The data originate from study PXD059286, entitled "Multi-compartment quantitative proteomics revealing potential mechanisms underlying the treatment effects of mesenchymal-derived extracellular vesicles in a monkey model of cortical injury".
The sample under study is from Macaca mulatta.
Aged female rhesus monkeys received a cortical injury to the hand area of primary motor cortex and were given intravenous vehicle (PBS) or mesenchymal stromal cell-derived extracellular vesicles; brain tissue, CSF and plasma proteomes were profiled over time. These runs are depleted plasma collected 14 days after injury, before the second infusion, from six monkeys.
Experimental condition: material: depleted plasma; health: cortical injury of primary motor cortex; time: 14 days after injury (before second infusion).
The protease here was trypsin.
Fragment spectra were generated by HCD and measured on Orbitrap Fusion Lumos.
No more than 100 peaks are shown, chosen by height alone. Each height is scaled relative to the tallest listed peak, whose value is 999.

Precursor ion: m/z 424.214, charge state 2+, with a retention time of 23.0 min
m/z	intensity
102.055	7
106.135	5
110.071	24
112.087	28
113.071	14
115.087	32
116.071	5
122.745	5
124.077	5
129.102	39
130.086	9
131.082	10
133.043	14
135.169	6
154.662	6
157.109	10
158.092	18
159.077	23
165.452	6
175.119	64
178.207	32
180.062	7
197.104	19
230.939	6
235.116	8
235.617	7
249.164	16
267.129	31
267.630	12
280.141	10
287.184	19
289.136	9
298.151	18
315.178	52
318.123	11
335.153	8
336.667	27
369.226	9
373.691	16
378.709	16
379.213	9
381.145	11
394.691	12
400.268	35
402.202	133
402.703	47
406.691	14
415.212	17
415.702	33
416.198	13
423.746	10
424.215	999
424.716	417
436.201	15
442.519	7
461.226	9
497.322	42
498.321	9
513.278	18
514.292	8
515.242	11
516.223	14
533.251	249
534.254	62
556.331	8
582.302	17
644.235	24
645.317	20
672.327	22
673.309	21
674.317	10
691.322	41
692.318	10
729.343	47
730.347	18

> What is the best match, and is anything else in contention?
TGRPTC[+57.0215]R, probability 99%

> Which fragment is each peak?
immonium R-NH3: 112.087
a2: 131.082
immonium C(cam): 133.043
y1-H2O: 157.109
y1-NH3: 158.092
b2: 159.077
y1: 175.119
y4²⁺: 267.129
y4²⁺ 13C: 267.630
a3: 287.184
b3-NH3: 298.151
b3: 315.178
y2-NH3: 318.123
y2: 335.153
y5-NH3²⁺: 336.667
y6²⁺: 373.691
p-H2O²⁺: 415.212
p-NH3²⁺: 415.702
p²⁺: 424.215
p²⁺ 13C: 424.716
y3: 436.201
b5: 513.278
y4-H2O: 515.242
y4-NH3: 516.223
y4: 533.251
y4 13C: 534.254
a6: 645.317
y5-NH3: 672.327
b6: 673.309
b6 13C: 674.317
y6-NH3: 729.343
y6-NH3 13C: 730.347

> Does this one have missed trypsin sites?
Count: 0.

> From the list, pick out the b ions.
b2, b3, b5 and b6.

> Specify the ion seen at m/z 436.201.
For m/z 436.201, the assignment is y3: the last 3 residues (TCR), charge 1+.

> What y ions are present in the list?
y1, y2, y3, y4 and y6.